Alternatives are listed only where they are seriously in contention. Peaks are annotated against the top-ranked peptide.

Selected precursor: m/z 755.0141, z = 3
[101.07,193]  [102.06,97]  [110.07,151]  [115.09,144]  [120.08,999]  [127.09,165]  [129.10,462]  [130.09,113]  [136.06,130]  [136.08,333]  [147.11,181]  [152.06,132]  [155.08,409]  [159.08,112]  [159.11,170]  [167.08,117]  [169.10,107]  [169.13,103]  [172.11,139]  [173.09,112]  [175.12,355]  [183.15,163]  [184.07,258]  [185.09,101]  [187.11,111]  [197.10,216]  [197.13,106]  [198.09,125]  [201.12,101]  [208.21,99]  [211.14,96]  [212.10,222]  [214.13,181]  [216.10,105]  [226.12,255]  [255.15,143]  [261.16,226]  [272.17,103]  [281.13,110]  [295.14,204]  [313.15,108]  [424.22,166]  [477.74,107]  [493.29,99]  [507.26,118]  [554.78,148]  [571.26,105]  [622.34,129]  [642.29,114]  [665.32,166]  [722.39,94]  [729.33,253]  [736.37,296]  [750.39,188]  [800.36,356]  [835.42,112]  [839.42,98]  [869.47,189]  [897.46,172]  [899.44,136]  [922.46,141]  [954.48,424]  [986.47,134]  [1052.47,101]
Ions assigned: 101.07 [immonium Q], 102.06 [immonium E], 120.08 [immonium F], 127.09 [internal GP-CO], 129.10 [y1-H2O], 130.09 [y1-NH3], 136.08 [immonium Y], 147.11 [y1], 155.08 [internal GP], 159.08 [internal AS], 159.11 [internal SV-CO], 169.10 [internal SV-H2O], 183.15 [internal PL-CO], 187.11 [internal SV], 197.10 [b2-NH3], 198.09 [internal GAS-H2O], 211.14 [internal PL], 212.10 [internal GPG], 214.13 [b2], 216.10 [internal GAS], 226.12 [internal PGA], 261.16 [y2], 313.15 [internal PGAS], 424.22 [y3], 477.74 [b9-H3PO4++], 493.29 [b5-H3PO4], 507.26 [y4-CH4SO], 554.78 [b11-H3PO4++], 571.26 [y4], 622.34 [b6-H3PO4], 642.29 [y5], 665.32 [y6-CH4SO], 729.33 [y6], 736.37 [y7-CH4SO], 750.39 [b7-H3PO4], 800.36 [y7], 897.46 [b8-H3PO4], 899.44 [y8], 922.46 [y9-CH4SO], 954.48 [b9-H3PO4], 986.47 [y9], 1052.47 [b9]
Interpretation: GRPLS(+79.97)EQFGPGASVASAM(+15.99)YNK (99%)
Modifications: phosphorylation on S5 and oxidation on M18 | Molecular formula: C94H148N27O34PS | Calculated mass: 2262.0140 Da | Error: +2.8 ppm | Explained intensity: 73% | Bond coverage: 11 of 20 | Order taken from the database: G1-R2, P3-G9, P10-A12

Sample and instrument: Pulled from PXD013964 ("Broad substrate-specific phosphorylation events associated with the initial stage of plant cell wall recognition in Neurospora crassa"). Sample source (organism): Neurospora crassa. The sample: strain: FGSC 2489; genotype: wild type; medium: Vogel's salts, pre-grown on 2% sucrose; treatment: cellobiose; dose: 0.5%; time: 2 minute; extract: IMAC phosphopeptide enrichment. Note that the instrument was Q Exactive.